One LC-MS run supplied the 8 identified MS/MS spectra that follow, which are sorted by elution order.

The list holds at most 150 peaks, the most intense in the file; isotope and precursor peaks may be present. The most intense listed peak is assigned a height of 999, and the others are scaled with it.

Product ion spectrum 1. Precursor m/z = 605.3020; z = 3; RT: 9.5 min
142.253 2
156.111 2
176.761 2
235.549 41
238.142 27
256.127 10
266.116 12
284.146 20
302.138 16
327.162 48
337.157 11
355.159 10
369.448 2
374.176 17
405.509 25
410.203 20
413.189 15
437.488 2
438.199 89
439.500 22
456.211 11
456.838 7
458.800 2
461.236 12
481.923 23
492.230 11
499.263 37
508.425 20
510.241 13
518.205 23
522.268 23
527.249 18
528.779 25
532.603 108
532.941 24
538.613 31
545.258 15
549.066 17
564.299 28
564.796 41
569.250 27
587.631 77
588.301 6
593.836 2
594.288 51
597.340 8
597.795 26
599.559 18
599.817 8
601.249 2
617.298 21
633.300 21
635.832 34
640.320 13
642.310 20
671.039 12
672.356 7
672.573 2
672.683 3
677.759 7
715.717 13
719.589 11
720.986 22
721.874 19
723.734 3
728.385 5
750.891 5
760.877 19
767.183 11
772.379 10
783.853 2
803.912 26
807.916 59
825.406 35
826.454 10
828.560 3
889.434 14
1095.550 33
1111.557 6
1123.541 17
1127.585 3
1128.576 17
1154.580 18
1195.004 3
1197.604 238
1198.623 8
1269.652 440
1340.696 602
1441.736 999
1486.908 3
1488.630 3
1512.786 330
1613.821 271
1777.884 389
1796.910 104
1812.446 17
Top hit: EATATAAAAQRPVDNAEK (prob. 99%)
Error: -6.8 ppm
Backbone bonds with an ion: 10 of 17
Peaks accounted for: 461.236 [y4], 772.379 [y7 +PVD], 528.779 [y9^2+ +QR], 1127.585 [y10 +A], 564.299 [y10^2+], 1198.623 [y11 +A], 599.817 [y11^2+], 1269.652 [y12 +A], 1340.696 [y13 +A], 1441.736 [y14 +T], 1512.786 [y15 +A], 1613.821 [y16 +T], 538.613 [y16^3+], 302.138 [b3 +EAT], 545.258 [b6 +ATA], 355.159 [b4-H2O], 456.211 [b5-H2O], 527.249 [b6-H2O], 760.877 [b16-H2O^2+], 825.406 [b17-H2O^2+]

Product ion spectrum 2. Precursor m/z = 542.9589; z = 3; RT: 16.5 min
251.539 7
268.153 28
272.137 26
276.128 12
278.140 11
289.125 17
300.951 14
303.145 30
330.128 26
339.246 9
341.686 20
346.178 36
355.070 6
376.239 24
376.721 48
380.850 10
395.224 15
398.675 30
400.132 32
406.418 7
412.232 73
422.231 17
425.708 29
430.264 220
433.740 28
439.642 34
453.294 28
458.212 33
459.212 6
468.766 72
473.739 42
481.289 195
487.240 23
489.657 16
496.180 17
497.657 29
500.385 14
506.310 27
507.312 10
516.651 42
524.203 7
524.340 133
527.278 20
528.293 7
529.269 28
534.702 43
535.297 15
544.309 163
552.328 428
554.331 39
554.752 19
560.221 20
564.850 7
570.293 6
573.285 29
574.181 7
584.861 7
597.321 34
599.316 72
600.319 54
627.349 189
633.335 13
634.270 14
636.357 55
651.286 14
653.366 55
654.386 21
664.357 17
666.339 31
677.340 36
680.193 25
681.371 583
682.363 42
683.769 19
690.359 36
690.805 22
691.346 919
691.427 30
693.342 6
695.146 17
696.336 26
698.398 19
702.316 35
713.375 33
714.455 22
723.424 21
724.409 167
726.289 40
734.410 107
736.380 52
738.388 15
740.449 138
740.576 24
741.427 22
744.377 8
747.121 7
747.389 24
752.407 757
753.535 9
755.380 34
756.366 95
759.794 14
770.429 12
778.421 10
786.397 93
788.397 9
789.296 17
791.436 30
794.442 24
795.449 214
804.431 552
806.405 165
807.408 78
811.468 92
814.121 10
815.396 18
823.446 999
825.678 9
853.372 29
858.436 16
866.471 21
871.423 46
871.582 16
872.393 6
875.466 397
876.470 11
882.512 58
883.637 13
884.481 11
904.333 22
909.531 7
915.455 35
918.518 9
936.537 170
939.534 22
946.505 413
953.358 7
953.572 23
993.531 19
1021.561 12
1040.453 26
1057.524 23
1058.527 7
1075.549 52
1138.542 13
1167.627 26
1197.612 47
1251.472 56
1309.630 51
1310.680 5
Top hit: RPINAEAAIM[+15.9949]NPVSK (prob. 99%)
Error: -0.6 ppm
Backbone bonds with an ion: 7 of 14
Peaks accounted for: 430.264 [y4], 691.346 [y6 +M[+15.9949]N], 346.178 [y6^2+], 804.431 [y7 +I], 875.466 [y8 +A], 946.505 [y9 +A], 1075.549 [y10 +E], 481.289 [b4], 552.328 [b5 +A], 681.371 [b6 +E], 752.407 [b7 +A], 823.446 [b8 +A], 936.537 [b9 +I], 468.766 [b9^2+], 1197.612 [b11 +M[+15.9949]N], 527.278 [y5-NH3], 627.349 [y6-CH4SO], 811.468 [y8-CH4SO], 858.436 [y8-NH3], 882.512 [y9-CH4SO], 529.269 [y10-H2O^2+], 535.297 [b5-NH3], 268.153 [b5-NH3^2+], 918.518 [b9-H2O], 453.294 [a4], 724.409 [a7], 795.449 [a8], 458.212 [int M[+15.9949]NPV], 459.212 [int M[+15.9949]NPV isotope], 876.470 [y8 isotope]

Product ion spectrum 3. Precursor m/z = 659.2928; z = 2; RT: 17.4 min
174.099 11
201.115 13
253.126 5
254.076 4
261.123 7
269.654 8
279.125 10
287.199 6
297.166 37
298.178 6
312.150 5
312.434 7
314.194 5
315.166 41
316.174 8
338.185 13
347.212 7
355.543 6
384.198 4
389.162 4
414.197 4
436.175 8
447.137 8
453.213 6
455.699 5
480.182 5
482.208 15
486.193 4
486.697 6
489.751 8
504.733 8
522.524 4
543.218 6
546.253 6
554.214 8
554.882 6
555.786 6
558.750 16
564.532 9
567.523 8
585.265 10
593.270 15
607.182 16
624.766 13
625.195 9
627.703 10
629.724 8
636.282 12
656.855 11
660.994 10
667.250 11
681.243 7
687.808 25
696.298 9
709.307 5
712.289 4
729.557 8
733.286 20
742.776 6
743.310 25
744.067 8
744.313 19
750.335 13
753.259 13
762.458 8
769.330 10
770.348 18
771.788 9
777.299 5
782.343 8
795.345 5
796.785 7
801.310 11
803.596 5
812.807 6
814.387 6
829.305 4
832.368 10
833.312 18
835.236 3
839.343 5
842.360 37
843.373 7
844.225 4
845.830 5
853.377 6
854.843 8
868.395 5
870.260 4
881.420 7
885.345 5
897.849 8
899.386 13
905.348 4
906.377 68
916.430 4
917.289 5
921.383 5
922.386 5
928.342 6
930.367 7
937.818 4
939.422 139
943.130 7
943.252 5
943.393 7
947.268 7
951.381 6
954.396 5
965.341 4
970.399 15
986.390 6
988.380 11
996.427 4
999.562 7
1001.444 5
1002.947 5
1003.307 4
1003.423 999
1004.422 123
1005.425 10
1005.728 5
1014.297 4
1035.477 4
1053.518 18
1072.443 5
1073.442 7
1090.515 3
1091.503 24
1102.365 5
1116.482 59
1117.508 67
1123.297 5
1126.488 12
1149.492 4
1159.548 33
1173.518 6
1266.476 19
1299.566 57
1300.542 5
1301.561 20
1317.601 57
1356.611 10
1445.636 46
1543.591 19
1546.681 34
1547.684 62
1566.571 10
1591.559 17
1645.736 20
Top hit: NSLPYEM[+15.9949]EYR (prob. 90%)
Error: +0.3 ppm
Backbone bonds with an ion: 5 of 9
Peaks accounted for: 338.185 [y2 +YR], 743.310 [y5 +EM[+15.9949]E], 906.377 [y6 +Y], 1003.423 [y7 +P], 1116.482 [y8 +L], 558.750 [y8^2+], 315.166 [b3 +NSL], 939.422 [y7-CH4SO], 986.390 [y7-NH3], 593.270 [y9-H2O^2+], 261.123 [int PY], 298.178 [int SLP], 829.305 [int PYEM[+15.9949]EY], 744.313 [y5 isotope], 1004.422 [y7 isotope], 1005.425 [y7 2nd isotope]

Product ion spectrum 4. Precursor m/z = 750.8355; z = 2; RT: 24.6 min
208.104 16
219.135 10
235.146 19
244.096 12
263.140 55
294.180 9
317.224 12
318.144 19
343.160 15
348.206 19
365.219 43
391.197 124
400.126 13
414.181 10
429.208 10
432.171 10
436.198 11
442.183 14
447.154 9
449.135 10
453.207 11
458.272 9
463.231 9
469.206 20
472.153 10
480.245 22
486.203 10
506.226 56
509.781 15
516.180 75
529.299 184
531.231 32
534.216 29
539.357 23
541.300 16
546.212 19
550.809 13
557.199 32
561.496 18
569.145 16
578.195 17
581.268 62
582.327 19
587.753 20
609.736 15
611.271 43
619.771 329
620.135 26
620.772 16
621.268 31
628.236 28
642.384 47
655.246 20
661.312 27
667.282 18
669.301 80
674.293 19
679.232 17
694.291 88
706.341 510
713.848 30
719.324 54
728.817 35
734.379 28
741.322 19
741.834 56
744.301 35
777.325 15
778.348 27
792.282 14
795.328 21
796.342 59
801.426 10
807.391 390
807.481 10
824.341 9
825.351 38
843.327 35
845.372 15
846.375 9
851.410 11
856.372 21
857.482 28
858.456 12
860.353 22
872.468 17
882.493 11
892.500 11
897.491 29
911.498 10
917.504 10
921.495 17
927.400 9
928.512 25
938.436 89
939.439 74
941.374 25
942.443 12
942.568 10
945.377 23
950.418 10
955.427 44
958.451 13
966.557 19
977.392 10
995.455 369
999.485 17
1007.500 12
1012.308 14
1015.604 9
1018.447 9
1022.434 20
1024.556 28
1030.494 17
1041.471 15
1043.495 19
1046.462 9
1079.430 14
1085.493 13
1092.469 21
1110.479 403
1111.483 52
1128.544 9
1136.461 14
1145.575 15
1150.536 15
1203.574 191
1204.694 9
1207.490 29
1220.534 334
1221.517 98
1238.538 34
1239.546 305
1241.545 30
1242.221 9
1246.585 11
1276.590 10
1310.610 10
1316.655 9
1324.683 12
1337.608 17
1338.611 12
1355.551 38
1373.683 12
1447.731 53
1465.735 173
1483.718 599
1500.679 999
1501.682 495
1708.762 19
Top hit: YVQDGMTPEDAFK (prob. 99%)
Error: -2.5 ppm
Backbone bonds with an ion: 10 of 12
Peaks accounted for: 294.180 [y2 +FK], 365.219 [y3 +A], 480.245 [y4 +D], 706.341 [y6 +PE], 807.391 [y7 +T], 938.436 [y8 +M], 995.455 [y9 +G], 1110.479 [y10 +D], 1238.538 [y11 +Q], 619.771 [y11^2+], 1337.608 [y12 +V], 669.301 [y12^2+], 263.140 [b2 +YV], 391.197 [b3 +Q], 506.226 [b4 +D], 694.291 [b6 +GM], 795.328 [b7 +T], 1136.461 [b10 +PED], 1207.490 [b11 +A], 1092.469 [y10-H2O], 1220.534 [y11-H2O], 1221.517 [y11-NH3], 546.212 [b5-NH3], 777.325 [b7-H2O], 235.146 [a2], 741.834 [precursor-H2O^2+], 1500.679 [precursor], 343.160 [int VQD], 939.439 [y8 isotope], 1111.483 [y10 isotope], 1338.611 [y12 isotope], 1501.682 [precursor isotope]

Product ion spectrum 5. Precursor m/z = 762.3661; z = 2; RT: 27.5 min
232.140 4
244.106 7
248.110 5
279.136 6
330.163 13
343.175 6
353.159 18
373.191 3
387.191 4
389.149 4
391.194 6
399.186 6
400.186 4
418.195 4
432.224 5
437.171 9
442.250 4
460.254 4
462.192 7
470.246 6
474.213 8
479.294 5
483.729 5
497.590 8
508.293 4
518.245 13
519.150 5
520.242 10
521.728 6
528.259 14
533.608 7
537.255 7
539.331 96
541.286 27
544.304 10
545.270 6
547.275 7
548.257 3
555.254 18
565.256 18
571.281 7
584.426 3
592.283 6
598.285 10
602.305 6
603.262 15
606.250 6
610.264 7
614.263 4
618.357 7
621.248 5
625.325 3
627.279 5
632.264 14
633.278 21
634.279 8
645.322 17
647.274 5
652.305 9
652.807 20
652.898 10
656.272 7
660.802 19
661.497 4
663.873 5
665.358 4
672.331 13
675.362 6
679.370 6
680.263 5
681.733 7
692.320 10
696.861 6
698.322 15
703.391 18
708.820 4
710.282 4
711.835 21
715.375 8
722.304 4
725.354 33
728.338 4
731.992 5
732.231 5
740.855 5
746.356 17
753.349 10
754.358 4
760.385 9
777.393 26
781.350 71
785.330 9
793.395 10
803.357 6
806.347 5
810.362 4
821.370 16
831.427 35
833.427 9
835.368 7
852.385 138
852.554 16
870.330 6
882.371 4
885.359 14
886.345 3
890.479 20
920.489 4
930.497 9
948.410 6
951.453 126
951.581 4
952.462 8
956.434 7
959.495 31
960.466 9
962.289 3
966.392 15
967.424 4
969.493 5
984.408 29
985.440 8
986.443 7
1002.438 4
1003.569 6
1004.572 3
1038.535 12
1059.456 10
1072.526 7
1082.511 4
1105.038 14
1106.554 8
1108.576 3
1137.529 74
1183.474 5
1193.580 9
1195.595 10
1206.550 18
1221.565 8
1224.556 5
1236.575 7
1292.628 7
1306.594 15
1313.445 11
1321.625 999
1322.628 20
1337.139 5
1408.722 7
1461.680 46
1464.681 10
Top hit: TTPSWVAFNESER (prob. 99%)
Error: +8.1 ppm
Backbone bonds with an ion: 9 of 12
Peaks accounted for: 391.194 [y3 +SER], 520.242 [y4 +E], 781.350 [y6 +FN], 852.385 [y7 +A], 951.453 [y8 +V], 1137.529 [y9 +W], 1224.556 [y10 +S], 1321.625 [y11 +P], 711.835 [y12^2+ +T], 387.191 [b4], 672.331 [b6 +WV], 835.368 [y7-NH3], 1206.550 [y10-H2O], 652.305 [y11-H2O^2+], 652.807 [y11-NH3^2+], 555.254 [b5-H2O], 725.354 [b7-H2O], 753.349 [precursor-H2O^2+], 432.224 [int VAFN], 952.462 [y8 isotope], 1322.628 [y11 isotope]

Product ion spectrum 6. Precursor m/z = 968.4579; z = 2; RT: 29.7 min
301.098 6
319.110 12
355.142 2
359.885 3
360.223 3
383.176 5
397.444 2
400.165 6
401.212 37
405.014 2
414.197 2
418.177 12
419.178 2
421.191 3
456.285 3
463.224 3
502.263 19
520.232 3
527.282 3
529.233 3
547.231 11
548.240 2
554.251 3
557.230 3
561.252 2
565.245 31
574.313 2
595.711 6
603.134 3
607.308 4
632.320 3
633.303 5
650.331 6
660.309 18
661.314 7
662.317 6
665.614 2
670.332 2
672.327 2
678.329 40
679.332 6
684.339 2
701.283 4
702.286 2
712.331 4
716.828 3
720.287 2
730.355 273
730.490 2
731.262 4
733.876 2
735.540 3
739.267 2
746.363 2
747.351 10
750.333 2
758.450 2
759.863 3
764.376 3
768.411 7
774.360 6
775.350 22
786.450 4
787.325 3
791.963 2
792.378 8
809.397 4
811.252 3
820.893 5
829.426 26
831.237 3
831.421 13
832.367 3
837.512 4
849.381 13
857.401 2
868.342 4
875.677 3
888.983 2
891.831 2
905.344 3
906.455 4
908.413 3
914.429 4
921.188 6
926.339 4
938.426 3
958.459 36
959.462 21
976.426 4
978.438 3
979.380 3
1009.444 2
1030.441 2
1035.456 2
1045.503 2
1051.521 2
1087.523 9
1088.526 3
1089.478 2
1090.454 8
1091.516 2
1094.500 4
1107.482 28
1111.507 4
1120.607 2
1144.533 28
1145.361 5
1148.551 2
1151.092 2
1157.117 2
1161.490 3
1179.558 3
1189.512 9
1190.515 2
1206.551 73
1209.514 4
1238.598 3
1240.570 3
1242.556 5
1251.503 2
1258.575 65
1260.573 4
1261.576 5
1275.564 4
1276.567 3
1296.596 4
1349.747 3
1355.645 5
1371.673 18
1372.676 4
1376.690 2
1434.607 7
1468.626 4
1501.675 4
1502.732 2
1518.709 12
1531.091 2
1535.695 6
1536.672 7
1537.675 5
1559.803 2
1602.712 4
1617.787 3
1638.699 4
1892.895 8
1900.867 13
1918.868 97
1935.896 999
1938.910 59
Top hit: C[+57.0215]GTVFINGEEVPMTPER (prob. 99%)
Error: +7.5 ppm
Backbone bonds with an ion: 12 of 16
Peaks accounted for: 401.212 [y3 +PER], 502.263 [y4 +T], 633.303 [y5 +M], 730.355 [y6 +P], 829.426 [y7 +V], 958.459 [y8 +E], 1087.523 [y9 +E], 1144.533 [y10 +G], 1258.575 [y11 +N], 1371.673 [y12 +I], 1518.709 [y13 +F], 759.863 [y13^2+], 1617.787 [y14 +V], 809.397 [y14^2+], 319.110 [b3 +C[+57.0215]GT], 418.177 [b4 +V], 565.245 [b5 +F], 678.329 [b6 +I], 792.378 [b7 +N], 978.438 [b9 +GE], 1107.482 [b10 +E], 1206.551 [b11 +V], 1535.695 [b14 +PMT], 1240.570 [y11-H2O], 301.098 [b3-H2O], 400.165 [b4-H2O], 547.231 [b5-H2O], 660.309 [b6-H2O], 774.360 [b7-H2O], 775.350 [b7-NH3], 832.367 [b8-NH3], 1089.478 [b10-H2O], 1090.454 [b10-NH3], 1189.512 [b11-NH3], 650.331 [a6], 764.376 [a7], 1935.896 [precursor], 414.197 [int INGE], 419.178 [b4 isotope], 661.314 [b6-H2O isotope], 662.317 [b6-H2O 2nd isotope], 679.332 [b6 isotope], 959.462 [y8 isotope], 1088.526 [y9 isotope], 1190.515 [b11-NH3 isotope], 1372.676 [y12 isotope]

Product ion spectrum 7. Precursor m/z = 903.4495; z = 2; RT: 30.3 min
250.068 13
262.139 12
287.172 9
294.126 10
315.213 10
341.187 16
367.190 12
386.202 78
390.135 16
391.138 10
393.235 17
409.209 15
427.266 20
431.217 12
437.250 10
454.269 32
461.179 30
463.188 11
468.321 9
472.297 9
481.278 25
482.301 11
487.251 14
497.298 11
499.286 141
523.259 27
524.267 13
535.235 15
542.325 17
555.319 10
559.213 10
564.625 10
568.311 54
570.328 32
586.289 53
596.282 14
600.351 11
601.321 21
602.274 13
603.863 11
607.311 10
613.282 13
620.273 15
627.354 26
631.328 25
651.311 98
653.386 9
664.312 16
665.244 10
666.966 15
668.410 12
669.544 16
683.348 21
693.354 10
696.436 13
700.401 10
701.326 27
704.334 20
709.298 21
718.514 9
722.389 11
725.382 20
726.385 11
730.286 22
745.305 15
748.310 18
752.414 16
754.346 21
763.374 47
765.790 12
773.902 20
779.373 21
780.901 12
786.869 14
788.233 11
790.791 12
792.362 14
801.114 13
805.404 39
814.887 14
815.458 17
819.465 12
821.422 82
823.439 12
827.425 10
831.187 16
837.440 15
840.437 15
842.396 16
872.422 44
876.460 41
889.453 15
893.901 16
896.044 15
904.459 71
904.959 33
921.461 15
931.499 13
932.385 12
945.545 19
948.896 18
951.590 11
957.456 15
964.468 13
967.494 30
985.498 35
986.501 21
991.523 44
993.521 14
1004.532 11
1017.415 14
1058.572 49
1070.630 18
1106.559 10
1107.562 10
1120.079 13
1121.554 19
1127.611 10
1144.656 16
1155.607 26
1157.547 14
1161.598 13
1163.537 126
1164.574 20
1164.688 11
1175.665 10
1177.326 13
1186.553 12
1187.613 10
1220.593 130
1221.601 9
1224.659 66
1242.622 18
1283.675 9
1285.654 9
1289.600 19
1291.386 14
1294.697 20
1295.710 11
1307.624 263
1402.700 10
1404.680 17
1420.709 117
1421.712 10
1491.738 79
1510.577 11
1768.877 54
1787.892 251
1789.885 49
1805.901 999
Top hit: GGTVAISGGDGLGIQNFDK (prob. 99%)
Error: -6.1 ppm
Backbone bonds with an ion: 12 of 18
Peaks accounted for: 262.139 [y2 +DK], 409.209 [y3 +F], 523.259 [y4 +N], 651.311 [y5 +Q], 821.422 [y7 +GI], 991.523 [y9 +GL], 1106.559 [y10 +D], 1220.593 [y12 +GG], 1307.624 [y13 +S], 1420.709 [y14 +I], 1491.738 [y15 +A], 386.202 [b5], 499.286 [b6 +I], 872.422 [b11], 985.498 [b12 +L], 1155.607 [b14 +GI], 1283.675 [b15 +Q], 487.251 [y9-H2O^2+], 602.274 [y12-NH3^2+], 1289.600 [y13-H2O], 1402.700 [y14-H2O], 837.440 [y17-H2O^2+], 481.278 [b6-H2O], 568.311 [b7-H2O], 967.494 [b12-H2O], 1127.611 [a14], 1805.901 [precursor], 524.267 [y4 isotope], 986.501 [b12 isotope], 1107.562 [y10 isotope], 1221.601 [y12 isotope], 1421.712 [y14 isotope]

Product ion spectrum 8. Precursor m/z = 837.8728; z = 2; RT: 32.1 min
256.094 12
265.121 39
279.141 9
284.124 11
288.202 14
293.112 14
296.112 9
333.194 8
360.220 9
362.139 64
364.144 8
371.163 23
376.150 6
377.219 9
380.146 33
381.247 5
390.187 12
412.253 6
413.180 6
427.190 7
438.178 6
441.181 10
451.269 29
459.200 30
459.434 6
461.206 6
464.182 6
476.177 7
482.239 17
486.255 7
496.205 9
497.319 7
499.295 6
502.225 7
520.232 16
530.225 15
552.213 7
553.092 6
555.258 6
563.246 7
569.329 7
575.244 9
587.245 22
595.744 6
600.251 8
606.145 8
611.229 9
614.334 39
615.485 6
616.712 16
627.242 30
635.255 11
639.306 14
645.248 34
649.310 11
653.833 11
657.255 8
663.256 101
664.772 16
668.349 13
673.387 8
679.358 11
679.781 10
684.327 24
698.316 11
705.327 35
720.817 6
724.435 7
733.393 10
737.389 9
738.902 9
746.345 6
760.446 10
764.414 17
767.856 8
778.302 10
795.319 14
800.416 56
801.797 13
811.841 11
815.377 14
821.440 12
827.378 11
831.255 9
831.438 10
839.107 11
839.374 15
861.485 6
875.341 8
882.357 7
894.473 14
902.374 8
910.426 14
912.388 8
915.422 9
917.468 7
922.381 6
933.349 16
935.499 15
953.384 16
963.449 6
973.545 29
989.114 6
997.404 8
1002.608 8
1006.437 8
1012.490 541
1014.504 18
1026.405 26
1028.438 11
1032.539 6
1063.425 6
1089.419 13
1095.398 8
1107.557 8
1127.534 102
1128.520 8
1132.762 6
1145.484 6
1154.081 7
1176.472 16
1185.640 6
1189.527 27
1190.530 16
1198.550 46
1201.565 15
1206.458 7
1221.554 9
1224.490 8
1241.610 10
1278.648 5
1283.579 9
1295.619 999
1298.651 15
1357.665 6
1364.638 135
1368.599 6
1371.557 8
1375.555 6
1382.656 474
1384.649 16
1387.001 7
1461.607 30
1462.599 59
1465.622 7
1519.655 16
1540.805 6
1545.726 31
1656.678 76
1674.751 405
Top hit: EYSPADPDWYYIR (prob. 99%)
Error: -3.1 ppm
Backbone bonds with an ion: 10 of 12
Peaks accounted for: 288.202 [y2 +IR], 451.269 [y3 +Y], 614.334 [y4 +Y], 800.416 [y5 +W], 1012.490 [y7 +PD], 1127.534 [y8 +D], 1198.550 [y9 +A], 1295.619 [y10 +P], 1382.656 [y11 +S], 1545.726 [y12 +Y], 293.112 [b2 +EY], 380.146 [b3 +S], 663.256 [b6 +PAD], 875.341 [b8 +PD], 1224.490 [b10 +WY], 555.258 [y8-H2O^2+], 639.306 [y10-H2O^2+], 1364.638 [y11-H2O], 362.139 [b3-H2O], 530.225 [b5-H2O], 645.248 [b6-H2O], 1206.458 [b10-H2O], 265.121 [a2], 1674.751 [precursor], 284.124 [int PAD], 496.205 [int PADPD]

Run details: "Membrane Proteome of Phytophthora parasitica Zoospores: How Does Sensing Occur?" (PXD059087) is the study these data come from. Species: Phytophthora nicotianae. The sample: material: zoospore cell body membrane fraction; time: zoospore stage; medium: V8 liquid medium, then 2% water agar for 7 days, zoospores released in water; extract: membrane-enriched (Mem-PER), SDS-PAGE gel band in-gel tryptic digest. Protein digestion was performed with trypsin. Note that the instrument was timsTOF Pro.